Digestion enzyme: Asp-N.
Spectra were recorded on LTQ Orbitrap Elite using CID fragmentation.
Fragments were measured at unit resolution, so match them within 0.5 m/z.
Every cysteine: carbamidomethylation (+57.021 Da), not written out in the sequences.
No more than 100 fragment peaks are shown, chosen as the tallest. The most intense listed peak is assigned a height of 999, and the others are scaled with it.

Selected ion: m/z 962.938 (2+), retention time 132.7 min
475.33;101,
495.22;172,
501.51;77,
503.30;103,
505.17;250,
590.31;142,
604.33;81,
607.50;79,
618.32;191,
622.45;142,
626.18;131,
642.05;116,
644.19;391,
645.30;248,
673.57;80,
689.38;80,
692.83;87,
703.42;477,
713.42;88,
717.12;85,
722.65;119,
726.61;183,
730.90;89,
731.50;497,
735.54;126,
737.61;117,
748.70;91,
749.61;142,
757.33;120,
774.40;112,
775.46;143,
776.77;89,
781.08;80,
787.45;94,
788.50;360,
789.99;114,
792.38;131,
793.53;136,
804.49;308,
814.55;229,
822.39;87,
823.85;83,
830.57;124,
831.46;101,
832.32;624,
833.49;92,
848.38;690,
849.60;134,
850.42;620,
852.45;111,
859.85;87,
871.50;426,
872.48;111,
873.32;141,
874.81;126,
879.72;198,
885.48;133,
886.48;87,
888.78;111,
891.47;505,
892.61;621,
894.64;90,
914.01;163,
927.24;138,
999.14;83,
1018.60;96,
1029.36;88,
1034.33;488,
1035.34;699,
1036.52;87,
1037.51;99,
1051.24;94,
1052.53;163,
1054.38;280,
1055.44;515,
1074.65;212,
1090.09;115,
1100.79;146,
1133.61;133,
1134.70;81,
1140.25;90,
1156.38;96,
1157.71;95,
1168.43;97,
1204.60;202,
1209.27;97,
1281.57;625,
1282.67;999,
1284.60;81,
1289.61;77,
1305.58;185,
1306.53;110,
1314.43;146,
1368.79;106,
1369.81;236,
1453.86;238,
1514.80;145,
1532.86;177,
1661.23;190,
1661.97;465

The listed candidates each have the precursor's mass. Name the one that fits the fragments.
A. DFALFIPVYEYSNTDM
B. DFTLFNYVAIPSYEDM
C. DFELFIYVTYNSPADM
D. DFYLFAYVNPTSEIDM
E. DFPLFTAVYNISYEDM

E, that is, DFPLFTAVYNISYEDM. Counting the matched b and y ions gives 2 for A, 4 for B, 2 for C, 5 for D and 14 for E.

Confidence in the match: 99%
Annotated peaks: 626.18 = y5-18; 644.19 = y5; 703.42 = b6-18; 757.33 = y6; 774.40 = b7-18; 792.38 = b7; 871.50 = y7; 872.48 = y7 13C; 891.47 = b8; 1034.33 = y8; 1054.38 = b9; 1133.61 = y9; 1134.70 = y9 13C; 1168.43 = b10; 1204.60 = y10; 1281.57 = b11; 1305.58 = y11; 1306.53 = y11 13C; 1368.79 = b12